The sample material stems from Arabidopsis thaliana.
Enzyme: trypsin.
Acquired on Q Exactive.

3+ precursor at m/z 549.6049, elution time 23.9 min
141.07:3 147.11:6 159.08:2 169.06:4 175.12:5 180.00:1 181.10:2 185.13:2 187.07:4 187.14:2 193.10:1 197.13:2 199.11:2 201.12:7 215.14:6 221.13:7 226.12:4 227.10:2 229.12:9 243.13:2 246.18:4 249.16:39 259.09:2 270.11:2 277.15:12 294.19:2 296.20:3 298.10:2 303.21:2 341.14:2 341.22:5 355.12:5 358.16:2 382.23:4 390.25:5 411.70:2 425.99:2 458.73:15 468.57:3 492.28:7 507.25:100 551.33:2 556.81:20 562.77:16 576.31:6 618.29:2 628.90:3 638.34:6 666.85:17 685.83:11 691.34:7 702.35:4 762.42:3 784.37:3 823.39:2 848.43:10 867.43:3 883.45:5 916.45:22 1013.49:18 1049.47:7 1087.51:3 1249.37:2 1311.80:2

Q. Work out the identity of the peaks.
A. 159.08 internal-DA-CO, 175.12 y1, 187.07 internal-DA, 199.11 internal-EP-CO, 201.12 internal-VE-CO, 226.12 internal-PQ, 227.10 internal-EP, 229.12 internal-VE, 249.16 a2, 259.09 internal-EE, 277.15 b2, 303.21 y2, 341.14 internal-PQD, 358.16 internal-VEE, 390.25 y3, 458.73 y8++, 507.25 y9++, 562.77 y10-H2O++, 576.31 y5, 685.83 y12++, 691.34 y6, 916.45 y8, 1013.49 y9

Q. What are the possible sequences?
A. YIVEEPPQDADSKR
Reliability: confident, 99%

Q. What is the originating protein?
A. T6D22.8 (Q9LN08), residues 240 to 253; number of other genes with the same peptide: 3.

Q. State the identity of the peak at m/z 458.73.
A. m/z 458.73 is labelled y8++, which refers to the last 8 residues (PQDADSKR), charge 2+.